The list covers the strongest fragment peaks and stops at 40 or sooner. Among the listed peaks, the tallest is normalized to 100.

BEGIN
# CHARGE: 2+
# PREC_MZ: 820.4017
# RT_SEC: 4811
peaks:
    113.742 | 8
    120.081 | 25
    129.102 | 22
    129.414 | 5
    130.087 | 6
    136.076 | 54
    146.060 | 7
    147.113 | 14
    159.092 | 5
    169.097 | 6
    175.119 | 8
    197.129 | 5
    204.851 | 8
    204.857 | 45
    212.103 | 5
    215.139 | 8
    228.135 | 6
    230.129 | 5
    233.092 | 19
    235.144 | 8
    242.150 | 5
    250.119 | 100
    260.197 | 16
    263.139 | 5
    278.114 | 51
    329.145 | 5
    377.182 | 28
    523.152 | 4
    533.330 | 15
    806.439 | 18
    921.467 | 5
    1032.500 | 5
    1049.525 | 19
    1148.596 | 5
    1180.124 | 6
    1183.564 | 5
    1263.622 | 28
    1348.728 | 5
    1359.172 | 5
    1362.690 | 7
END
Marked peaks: y1 +K 147.113, y2 +L 260.197, y5 +SSV 533.330, y7 +SW 806.439, y8 +D 921.467, y9 +Q 1049.525, y10 +V 1148.596, y11 +D 1263.622, y12 +V 1362.690, b2 +NY 278.114, b3 +V 377.182, y1-H2O 129.102, y1-NH3 130.087, y9-NH3 1032.500, a2 250.119, internal VQ 228.135, internal YV-CO 235.144, internal YV 263.139, Y immonium 136.076, W immonium 159.092
Peptide candidates:
1. NYVDVQDSWSSVLK, probability 99%
Error: -0.1 ppm
Matched intensity: 69%
Bonds covered: 9 of 13
Observed mass: 1638.789 Da

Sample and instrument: Proteolysis: trypsin. The instrument was Q Exactive.